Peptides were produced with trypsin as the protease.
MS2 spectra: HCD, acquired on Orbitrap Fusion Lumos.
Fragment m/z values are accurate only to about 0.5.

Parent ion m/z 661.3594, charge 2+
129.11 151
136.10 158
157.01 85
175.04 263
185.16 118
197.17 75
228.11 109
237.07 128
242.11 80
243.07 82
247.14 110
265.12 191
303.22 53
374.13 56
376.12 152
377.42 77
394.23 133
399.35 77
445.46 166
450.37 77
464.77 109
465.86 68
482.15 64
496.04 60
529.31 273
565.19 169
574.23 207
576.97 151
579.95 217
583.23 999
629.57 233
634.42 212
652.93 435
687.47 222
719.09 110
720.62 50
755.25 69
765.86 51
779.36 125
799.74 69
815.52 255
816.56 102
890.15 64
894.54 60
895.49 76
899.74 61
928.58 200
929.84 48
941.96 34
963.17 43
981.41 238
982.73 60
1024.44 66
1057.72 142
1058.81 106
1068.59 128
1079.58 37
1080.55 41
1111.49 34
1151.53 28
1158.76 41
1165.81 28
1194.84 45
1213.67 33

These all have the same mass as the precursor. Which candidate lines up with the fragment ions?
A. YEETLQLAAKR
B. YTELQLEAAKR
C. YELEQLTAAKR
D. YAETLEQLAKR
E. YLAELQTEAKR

B, namely YTELQLEAAKR. Count the b and y ions that match: 9 for A, 15 for B, 8 for C, 7 for D and 6 for E.

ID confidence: 99%
Identified fragments: y1 = 175.04; y2 = 303.22; y4 = 445.46; y5 = 574.23; y6 = 687.47; y7 = 815.52; y8 = 928.58; y8(2+) = 464.77; y9 = 1057.72; y9(2+) = 529.31; y10 = 1158.76; y10(2+) = 579.95; b2 = 265.12; b3 = 394.23; y7-H2O(2+) = 399.35; b2-H2O = 247.14; b3-H2O = 376.12; a2 = 237.07; y7+i = 816.56; y9+i = 1058.81